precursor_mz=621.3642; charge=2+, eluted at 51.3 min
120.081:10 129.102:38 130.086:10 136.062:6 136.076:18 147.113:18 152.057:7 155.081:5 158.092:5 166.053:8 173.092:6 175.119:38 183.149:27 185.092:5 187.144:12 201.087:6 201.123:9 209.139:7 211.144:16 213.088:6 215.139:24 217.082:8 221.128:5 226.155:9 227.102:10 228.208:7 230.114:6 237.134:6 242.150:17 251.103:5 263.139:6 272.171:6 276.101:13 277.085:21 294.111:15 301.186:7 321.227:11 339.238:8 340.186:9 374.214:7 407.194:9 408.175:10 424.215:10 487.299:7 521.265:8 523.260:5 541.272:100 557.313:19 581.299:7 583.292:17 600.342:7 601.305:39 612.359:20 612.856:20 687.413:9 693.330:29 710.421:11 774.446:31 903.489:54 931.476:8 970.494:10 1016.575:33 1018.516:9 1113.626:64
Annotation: 175.12 (y1 +R), 374.21 (y3 +AQ), 487.30 (y4 +L), 687.41 (y6 +SI), 774.45 (y7 +S), 903.49 (y8 +E), 1016.58 (y9 +I), 1113.63 (y10 +P), 557.31 (y10++), 226.16 (b2 +KP), 339.24 (b3 +I), 158.09 (y1-NH3), 321.23 (b3-H2O), 612.36 (parent-H2O++), 612.86 (parent-NH3++), 340.19 (PIE internal)
Best match: KPIESSILAQR (very strong)
Mods: none; Mass error: -0.1 ppm; Bond coverage: 8 of 10; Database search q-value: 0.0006; From protein: Ribosomal protein S6 kinase alpha-1 (RPS6KA1, Q15418); Residues: 715-725; Cleavage: one end was not made by the enzyme; Residues whose order the peaks leave open: S6-I7, A9-Q10

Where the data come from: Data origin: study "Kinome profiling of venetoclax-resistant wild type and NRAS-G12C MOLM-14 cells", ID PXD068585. Species sampled: Homo sapiens. Sample details: strain: MOLM-14; material: cells; genotype: NRAS G12C; extract: multiplexed kinase inhibitor bead enrichment. The digestion used trypsin. Acquisition: HCD on Q Exactive HF.